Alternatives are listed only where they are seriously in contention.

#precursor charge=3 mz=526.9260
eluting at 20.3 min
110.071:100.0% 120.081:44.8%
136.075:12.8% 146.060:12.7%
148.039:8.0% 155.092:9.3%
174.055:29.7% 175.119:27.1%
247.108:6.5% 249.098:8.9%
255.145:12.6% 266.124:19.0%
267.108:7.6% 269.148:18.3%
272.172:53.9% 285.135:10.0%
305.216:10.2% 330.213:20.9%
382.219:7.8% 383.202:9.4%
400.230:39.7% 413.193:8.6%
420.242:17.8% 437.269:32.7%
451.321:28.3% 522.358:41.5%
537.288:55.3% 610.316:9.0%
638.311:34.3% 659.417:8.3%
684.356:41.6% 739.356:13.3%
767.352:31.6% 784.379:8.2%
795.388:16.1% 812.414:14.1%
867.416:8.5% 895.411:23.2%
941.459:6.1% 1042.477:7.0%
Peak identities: 110.071: H immonium, 120.081: F immonium, 175.119: y1, 255.145: y2-17, 266.124: int(HQ), 269.148: y4^2, 272.172: y2, 285.135: int(FH), 305.216: whole tag, 382.219: y3-18, 383.202: y3-17, 400.230: y3, 413.193: int(QFH), 420.242: b1, 537.288: y4, 610.316: a2, 638.311: b2, 684.356: y5, 739.356: a3, 767.352: b3, 795.388: y6-17, 812.414: y6, 867.416: a4, 895.411: b4, 941.459: y7, 1042.477: b5
First choice: [TMTpro]-DW[Dioxidation]EQFHQPR
Assignment confidence: very likely, 90%
Competing matches: none in contention
Calculated monoisotopic mass: 1577.7547 Da
Error: +0.9 ppm
Explained intensity: 73%
Backbone bonds with an ion: 8 of 8
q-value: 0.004
From protein: dCTP pyrophosphatase 1 (DCTPP1, Q9H773)
Location: 46-54
Taxon: Homo sapiens
Precursor neutral mass: 1577.756 Da
Order not fixed by the main ion series: none

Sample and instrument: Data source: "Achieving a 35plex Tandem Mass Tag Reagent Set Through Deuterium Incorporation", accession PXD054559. Organism: Homo sapiens. The sample: material: cells. The protease used was trypsin. Acquired with HCD fragmentation.